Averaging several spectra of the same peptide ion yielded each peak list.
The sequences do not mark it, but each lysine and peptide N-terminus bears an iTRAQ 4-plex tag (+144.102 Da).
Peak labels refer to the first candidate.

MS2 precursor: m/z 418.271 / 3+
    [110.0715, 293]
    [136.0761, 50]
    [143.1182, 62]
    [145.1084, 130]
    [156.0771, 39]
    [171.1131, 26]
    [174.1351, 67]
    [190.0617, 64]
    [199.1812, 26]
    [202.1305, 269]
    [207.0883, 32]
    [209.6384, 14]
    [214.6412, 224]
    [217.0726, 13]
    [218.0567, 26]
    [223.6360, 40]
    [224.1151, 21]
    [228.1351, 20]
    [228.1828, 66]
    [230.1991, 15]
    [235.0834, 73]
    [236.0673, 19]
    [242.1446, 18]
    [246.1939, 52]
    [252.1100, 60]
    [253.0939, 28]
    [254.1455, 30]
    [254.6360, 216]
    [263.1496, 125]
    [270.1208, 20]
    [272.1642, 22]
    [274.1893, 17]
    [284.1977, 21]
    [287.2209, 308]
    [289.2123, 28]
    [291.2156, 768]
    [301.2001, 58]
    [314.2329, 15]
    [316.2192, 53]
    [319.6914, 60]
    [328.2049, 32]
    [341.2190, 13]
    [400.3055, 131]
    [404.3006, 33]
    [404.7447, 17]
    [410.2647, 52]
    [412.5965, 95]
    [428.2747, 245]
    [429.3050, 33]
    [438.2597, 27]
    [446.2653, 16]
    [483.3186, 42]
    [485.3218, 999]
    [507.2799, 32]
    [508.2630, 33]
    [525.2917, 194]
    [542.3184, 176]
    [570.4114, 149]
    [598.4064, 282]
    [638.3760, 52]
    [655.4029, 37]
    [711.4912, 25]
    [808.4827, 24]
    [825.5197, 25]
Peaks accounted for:
y1 +K	291.2156
y2 +H	428.2747
y2^2	214.6412
y3 +N	542.3184
y4 +I	655.4029
y4^2	328.2049
b1 +G	202.1305
b4 +IIG	485.3218
b5 +L	598.4064
b6 +I	711.4912
y1-NH3	274.1893
y2-H2O	410.2647
y3-NH3	525.2917
y3-NH3^2	263.1496
y4-NH3	638.3760
y4-NH3^2	319.6914
y6-NH3^2	404.7447
a1	174.1351
a2	287.2209
a3	400.3055
a5	570.4114
parent-NH3^3	412.5965
internal-IG-CO	143.1182
internal-IG	171.1131
internal-NH-CO	224.1151
internal-IN	228.1351
internal-NH	252.1100
internal-IIG	284.1977
internal-LIN	341.2190
imm(H)	110.0715
intact tag	145.1084
Match: GIIGLINHK
Probability correct: 99%
Not ruled out: none found
PTMs: only the fixed ones
Molecular formula: C52[13C]6H101N15[15N]2O13
Bonds covered: 6 of 8
Order taken from the database: I2-G4

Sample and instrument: The biological source of the sample is Plasmodium falciparum. The method of fragmentation was HCD.